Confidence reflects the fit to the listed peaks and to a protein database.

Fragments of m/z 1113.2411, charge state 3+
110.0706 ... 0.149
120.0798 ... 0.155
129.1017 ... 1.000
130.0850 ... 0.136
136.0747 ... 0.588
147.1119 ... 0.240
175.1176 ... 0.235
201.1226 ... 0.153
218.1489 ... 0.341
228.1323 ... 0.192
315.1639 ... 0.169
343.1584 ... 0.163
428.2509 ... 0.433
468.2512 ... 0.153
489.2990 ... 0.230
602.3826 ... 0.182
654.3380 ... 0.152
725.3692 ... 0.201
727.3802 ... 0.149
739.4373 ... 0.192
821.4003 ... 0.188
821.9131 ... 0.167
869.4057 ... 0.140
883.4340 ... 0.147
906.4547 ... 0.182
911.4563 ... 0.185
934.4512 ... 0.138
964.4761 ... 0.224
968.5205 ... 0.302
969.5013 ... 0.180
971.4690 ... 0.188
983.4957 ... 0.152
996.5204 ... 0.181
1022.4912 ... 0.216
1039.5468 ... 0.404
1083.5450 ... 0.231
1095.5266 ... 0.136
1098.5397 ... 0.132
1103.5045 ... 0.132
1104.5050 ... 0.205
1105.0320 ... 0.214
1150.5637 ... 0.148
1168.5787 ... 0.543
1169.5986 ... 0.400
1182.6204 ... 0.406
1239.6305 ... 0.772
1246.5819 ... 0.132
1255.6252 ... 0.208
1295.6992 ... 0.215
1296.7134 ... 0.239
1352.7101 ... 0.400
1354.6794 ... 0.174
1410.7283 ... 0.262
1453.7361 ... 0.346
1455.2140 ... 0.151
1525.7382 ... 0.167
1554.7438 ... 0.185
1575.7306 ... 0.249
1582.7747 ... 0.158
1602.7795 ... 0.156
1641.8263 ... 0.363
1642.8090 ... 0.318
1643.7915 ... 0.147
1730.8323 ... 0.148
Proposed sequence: IKADPEAGTLSVIDN[Deamidated]GIGMTLAEANDHLGTIAK at M+1 (probable, 90%)
Formula: C143H238N38O51S | Monoisotopic mass: 3335.6919 Da | Matched intensity: 64% | Precursor neutral mass: 3336.701 Da (M+1 peak) | Order taken from the database: I1-D4, P5-E6, G8-T9, G18-M19, N25-D26, G29-I31
Annotation:
Imm-H 110.07
y1-18 129.10
y1-17 130.09
y1 147.11
y2-17 201.12
y2 218.15
int. GIG 228.13
int. KAD 315.16
int. N[Deamidated]GIG 343.16
b4 428.25
y5 489.30
y6 602.38
b6 654.34
b7 725.37
y14(2+) 727.38
y7 739.44
y16(2+) 821.40
b9 883.43
y18(2+) 906.45
y9 968.52
b10 996.52
y10 1039.55
b11 1083.55
y11-18 1150.56
y11 1168.58
b12 1182.62
y12 1239.63
b13 1295.70
b13 13C 1296.71
y13 1352.71
b14 1410.73
y14 1453.74
y29(2+) 1455.21
b15 1525.74
b16 1582.77
y16 1641.83

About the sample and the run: Experimental condition: organism: human gut metagenome; material: feces (ex vivo cultured gut microbiota). The proteins underwent trypsin digestion. The fragmentation method was HCD, and the measurements were made on Orbitrap Exploris 480.